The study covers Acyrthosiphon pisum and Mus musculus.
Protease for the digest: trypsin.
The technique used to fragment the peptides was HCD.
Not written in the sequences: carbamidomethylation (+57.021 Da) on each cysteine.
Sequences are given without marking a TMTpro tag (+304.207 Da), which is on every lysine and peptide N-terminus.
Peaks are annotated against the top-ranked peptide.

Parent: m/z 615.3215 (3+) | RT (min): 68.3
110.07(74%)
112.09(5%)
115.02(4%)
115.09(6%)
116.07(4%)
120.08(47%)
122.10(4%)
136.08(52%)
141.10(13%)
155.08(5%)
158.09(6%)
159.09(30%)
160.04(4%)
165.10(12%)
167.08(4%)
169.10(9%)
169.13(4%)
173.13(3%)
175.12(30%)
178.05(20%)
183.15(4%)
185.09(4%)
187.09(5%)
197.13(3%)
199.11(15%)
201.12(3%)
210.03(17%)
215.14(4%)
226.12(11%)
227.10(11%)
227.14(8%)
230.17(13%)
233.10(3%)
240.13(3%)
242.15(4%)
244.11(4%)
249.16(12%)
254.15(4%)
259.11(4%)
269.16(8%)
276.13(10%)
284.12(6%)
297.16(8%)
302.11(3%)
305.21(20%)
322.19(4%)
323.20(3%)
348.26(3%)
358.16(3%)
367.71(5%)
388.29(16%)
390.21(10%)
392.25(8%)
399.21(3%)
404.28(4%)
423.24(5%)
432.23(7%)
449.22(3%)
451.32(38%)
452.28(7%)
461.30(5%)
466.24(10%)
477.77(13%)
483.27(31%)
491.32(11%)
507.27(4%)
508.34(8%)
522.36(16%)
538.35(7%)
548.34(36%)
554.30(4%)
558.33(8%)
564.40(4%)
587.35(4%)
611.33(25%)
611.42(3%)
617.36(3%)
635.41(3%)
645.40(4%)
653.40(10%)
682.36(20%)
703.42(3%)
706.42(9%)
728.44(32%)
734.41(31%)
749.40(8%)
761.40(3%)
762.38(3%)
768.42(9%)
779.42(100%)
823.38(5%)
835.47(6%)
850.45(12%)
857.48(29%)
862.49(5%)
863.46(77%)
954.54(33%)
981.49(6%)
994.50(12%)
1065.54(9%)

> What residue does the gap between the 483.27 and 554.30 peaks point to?
That is a gap of 71.03, so it matches alanine (A) (residue mass 71.04).

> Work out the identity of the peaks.
R-NH3 immonium 112.09
y1-NH3 158.09
W immonium 159.09
y3^2 165.10
y1 175.12
int. PAG 226.12
int. APA 240.13
int. APAG 297.16
tag ion 305.21
y9^2 390.21
b1 392.25
y5-NH3 466.24
y5 483.27
b2 491.32
b3 548.34
y6 554.30
y7 611.33
y8 682.36
a4 706.42
b4 734.41
y9-NH3 762.38
y9 779.42
a5 835.47
y10 850.45
b5 863.46
y11 981.49
b6 994.50
b7 1065.54

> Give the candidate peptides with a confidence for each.
1. SVGWEMAPAGAPGPGR (confidence 99%)

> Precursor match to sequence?
Theoretical m/z = 615.3197, thus error = +3.0 ppm.